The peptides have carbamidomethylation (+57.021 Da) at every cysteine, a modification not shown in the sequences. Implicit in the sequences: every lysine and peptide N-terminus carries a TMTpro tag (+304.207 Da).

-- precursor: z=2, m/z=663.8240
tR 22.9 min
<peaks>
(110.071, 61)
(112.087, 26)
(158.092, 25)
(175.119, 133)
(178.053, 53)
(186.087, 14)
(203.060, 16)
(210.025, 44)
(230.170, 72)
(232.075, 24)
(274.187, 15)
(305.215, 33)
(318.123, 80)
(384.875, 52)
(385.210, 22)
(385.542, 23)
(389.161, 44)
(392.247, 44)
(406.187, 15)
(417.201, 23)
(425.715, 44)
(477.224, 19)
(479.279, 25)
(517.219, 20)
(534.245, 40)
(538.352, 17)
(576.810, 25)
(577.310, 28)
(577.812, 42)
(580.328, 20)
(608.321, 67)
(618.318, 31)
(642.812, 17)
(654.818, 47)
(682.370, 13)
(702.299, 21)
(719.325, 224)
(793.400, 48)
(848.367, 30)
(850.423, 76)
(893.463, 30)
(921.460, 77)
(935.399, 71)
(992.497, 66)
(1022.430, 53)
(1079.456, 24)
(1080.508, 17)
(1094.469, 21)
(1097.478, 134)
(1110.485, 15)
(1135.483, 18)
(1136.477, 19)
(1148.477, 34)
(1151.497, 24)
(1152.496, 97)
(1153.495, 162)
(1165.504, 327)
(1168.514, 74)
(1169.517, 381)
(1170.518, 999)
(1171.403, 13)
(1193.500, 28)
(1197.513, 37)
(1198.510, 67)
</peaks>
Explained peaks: 175.12 -> y1 +R, 406.19 -> y3 +AC, 477.22 -> y4 +A, 534.25 -> y5 +G, 719.33 -> y7 +GQ, 848.37 -> y8 +E, 935.40 -> y9 +S, 392.25 -> b1 +S, 479.28 -> b2 +S, 608.32 -> b3 +E, 793.40 -> b5 +GQ, 850.42 -> b6 +G, 921.46 -> b7 +A, 992.50 -> b8 +A, 158.09 -> y1-NH3, 318.12 -> y2-NH3, 389.16 -> y3-NH3, 517.22 -> y5-NH3, 702.30 -> y7-NH3, 580.33 -> a3, 893.46 -> a7, 654.82 -> p-H2O(2+), 112.09 -> imm. R-NH3, 305.22 -> whole tag
First choice: SSEGQGAACR
Confidence: 0.99
Modifications: only the fixed ones
Elemental formula: C45[13C]7H88N16[15N]2O20S
Monoisotopic mass: 1325.6319 Da
Precursor error: +1.2 ppm
Bonds covered: 8 of 9
Protein match: Transforming growth factor-beta receptor-associated protein 1 (Tgfbrap1, Q3UR70)
Position in protein: 703-712
Specificity: one end was not made by the enzyme
Residues the ladder does not order: G4-Q5

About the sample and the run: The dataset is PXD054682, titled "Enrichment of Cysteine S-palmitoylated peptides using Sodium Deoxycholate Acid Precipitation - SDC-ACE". The study covers Acyrthosiphon pisum and Mus musculus. Sample conditions: material: tissue membrane protein fraction (pooled TMT mix of six tissues); tmt channels: kidney, heart, brain, liver, brown adipose tissue, white adipose tissue (2 replicates each), tissue mixture; extract: SDC-ACE enriched de-palmitoylated peptides; method: TMTpro labelling, high pH RP fractionation, Orbitrap Exploris 480, HCD; fraction: high pH fraction 04. Enzymatic digestion was performed using trypsin. The technique used to fragment the peptides was HCD.